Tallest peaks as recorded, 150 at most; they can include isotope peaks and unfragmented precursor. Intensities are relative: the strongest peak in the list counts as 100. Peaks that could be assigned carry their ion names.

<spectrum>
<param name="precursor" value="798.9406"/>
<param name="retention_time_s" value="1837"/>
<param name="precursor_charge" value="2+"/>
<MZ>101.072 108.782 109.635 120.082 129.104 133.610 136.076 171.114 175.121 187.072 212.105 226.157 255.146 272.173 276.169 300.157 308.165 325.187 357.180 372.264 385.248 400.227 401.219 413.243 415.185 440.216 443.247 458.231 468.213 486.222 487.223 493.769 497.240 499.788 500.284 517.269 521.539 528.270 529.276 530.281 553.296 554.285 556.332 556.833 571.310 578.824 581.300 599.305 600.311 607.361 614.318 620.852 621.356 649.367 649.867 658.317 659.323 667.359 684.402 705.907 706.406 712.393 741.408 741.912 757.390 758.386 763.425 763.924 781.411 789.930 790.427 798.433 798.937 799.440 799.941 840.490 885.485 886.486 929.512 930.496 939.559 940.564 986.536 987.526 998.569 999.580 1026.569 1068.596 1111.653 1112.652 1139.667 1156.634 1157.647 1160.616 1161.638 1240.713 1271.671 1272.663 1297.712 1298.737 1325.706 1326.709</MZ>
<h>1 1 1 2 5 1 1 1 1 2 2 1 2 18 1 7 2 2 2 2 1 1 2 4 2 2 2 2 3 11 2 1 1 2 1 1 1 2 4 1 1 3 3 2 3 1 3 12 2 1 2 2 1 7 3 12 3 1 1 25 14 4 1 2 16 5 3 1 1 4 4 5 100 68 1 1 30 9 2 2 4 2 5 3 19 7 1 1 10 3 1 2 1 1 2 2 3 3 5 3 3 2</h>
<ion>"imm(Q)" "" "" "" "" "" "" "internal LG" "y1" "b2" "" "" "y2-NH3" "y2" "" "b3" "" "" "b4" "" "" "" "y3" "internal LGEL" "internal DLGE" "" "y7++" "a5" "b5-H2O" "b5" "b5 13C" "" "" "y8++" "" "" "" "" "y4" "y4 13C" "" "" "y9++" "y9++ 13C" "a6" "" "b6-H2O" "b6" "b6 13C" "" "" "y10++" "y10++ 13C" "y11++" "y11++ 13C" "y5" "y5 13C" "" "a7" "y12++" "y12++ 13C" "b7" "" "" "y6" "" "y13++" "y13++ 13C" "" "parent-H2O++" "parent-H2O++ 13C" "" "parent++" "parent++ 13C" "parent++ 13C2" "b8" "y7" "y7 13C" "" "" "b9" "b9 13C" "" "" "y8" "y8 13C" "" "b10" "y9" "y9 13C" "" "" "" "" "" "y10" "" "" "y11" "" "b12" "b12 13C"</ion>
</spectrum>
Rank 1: ADLGELIKVEQEPR
ID confidence: very strong, 99%
Chemical formula: C69H117N19O24
Theoretical neutral mass: 1595.8519 Da
Precursor error: +9.2 ppm
Source protein: Translation initiation factor IF-3 (infC, A0A4P6HPB4)
Neutral mass: 1595.867 Da
Specificity: one end was not made by the enzyme
Residues whose order the peaks leave open: none

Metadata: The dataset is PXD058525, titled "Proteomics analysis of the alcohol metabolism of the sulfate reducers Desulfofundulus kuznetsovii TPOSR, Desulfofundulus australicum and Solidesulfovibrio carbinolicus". The sample: material: cells; genotype: wild type; treatment: electron donor: ethanol; dose: 20 mM; medium: sulfate basal medium with cobalt and vitamin B12; time: mid-exponential phase. Digestion enzyme: trypsin. For these measurements the instrument was Orbitrap Exploris 480 and fragmentation was done by HCD.